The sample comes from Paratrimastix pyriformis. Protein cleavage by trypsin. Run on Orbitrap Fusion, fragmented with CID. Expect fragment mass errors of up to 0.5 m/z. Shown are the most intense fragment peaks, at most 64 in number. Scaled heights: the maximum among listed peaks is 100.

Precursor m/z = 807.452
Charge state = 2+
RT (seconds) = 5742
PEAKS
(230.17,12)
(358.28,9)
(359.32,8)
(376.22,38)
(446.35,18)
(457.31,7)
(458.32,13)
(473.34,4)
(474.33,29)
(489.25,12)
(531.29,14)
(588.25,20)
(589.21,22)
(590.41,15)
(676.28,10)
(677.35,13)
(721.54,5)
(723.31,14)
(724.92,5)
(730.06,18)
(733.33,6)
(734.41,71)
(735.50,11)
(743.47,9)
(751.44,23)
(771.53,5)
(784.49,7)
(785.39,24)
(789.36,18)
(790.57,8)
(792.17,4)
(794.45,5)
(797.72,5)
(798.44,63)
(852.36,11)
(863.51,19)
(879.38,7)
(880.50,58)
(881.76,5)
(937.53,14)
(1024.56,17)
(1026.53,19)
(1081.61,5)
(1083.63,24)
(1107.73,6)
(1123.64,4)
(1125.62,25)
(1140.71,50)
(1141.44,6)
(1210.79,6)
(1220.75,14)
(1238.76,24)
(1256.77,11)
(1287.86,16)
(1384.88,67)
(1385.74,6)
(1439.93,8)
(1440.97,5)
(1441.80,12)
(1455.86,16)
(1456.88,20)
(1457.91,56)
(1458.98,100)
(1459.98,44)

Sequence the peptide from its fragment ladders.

With m/z 807.452 and charge 2+, the precursor has a neutral mass of 1612.889 Da.

y ions in order from the C-terminus, measured from water plus a proton (19.018):
y1 376.22: +357.20 = K(+229.16)
y3 590.41: +214.19 = a gap that could be D + V, or L/I + T
y4 677.35: +86.94 = S
y5 734.41: +57.06 = G
y6 863.51: +129.10 = E
y7 1026.53: +163.02 = Y
y8 1083.63: +57.10 = G
y9 1140.71: +57.08 = G
y10 1287.86: +147.15 = F
Step from the final y ion to the whole peptide (MH+): 326.04 = P with the terminal +229.16

b ions in order from the N-terminus, measured from a proton (1.007):
b2 474.33: +473.32 = a gap that could be D + E, or F + P, or L/I + M, or M(+15.99) + P, after taking off the terminal +229.16
b3 531.29: +56.96 = G
b4 588.25: +56.96 = G
b5 751.44: +163.19 = Y
b6 880.50: +129.06 = E
b7 937.53: +57.03 = G
b8 1024.56: +87.03 = S
b9 1125.62: +101.06 = T
b10 1238.76: +113.14 = L/I
From the end of the b ladder to the whole peptide (MH+, less water): 357.13 = K(+229.16)

This spectrum was matched to (tmt)-PFGGYEGSTLK(tmt), which has a computed mass of 1612.887 Da. Note that the steps do not separate L from I.

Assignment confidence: 99%
Annotated peaks:
358.28,y1-H2O
376.22,y1
446.35,a2
457.31,b2-NH3
474.33,b2
531.29,b3
588.25,b4
590.41,y3
677.35,y4
733.33,b5-H2O
734.41,y5
735.50,y5 isotope
751.44,b5
798.44,precursor-H2O++
863.51,y6
880.50,b6
937.53,b7
1024.56,b8
1026.53,y7
1083.63,y8
1123.64,y9-NH3
1125.62,b9
1140.71,y9
1210.79,a10
1220.75,b10-H2O
1238.76,b10
1287.86,y10